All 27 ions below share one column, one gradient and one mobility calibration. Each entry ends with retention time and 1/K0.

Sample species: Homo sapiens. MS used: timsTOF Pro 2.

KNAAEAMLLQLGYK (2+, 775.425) RT 72.1 min; 1/K0 = 1.069
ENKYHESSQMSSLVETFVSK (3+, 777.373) RT 68.6 min; 1/K0 = 0.941
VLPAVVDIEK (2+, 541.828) RT 64.6 min; 1/K0 = 0.926
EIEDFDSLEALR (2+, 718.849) RT 77.0 min; 1/K0 = 1.034
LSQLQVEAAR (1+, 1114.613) RT 43.8 min; 1/K0 = 1.422
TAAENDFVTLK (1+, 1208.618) RT 55.6 min; 1/K0 = 1.422
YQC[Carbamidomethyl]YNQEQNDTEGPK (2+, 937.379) RT 31.2 min; 1/K0 = 1.115
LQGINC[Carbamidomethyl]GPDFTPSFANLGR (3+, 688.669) RT 81.6 min; 1/K0 = 0.962
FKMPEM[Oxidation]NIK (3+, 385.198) RT 42.7 min; 1/K0 = 0.772
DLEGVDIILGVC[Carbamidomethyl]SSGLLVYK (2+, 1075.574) RT 104.0 min; 1/K0 = 1.254
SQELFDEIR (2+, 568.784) RT 61.2 min; 1/K0 = 0.915
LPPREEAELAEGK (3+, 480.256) RT 38.7 min; 1/K0 = 0.822
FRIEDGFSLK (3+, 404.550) RT 64.7 min; 1/K0 = 0.776
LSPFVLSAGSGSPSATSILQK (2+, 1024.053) RT 83.1 min; 1/K0 = 1.219
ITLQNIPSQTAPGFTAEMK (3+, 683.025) RT 75.1 min; 1/K0 = 0.986
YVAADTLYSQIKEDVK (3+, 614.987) RT 69.2 min; 1/K0 = 0.901
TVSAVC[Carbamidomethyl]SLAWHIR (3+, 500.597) RT 65.0 min; 1/K0 = 0.852
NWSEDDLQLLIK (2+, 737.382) RT 85.1 min; 1/K0 = 1.025
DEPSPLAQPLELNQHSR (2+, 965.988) RT 69.7 min; 1/K0 = 1.143
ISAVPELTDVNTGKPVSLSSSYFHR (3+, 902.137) RT 74.3 min; 1/K0 = 1.153
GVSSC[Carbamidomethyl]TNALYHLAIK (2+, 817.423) RT 61.9 min; 1/K0 = 1.116
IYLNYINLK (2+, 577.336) RT 73.0 min; 1/K0 = 0.924
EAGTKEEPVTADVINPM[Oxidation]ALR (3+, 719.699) RT 62.6 min; 1/K0 = 0.953
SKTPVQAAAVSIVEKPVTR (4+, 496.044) RT 54.9 min; 1/K0 = 0.874
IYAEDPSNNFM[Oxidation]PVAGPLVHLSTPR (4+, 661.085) RT 78.0 min; 1/K0 = 1.007
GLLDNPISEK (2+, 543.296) RT 60.7 min; 1/K0 = 0.909
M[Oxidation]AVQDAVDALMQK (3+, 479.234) RT 71.9 min; 1/K0 = 0.785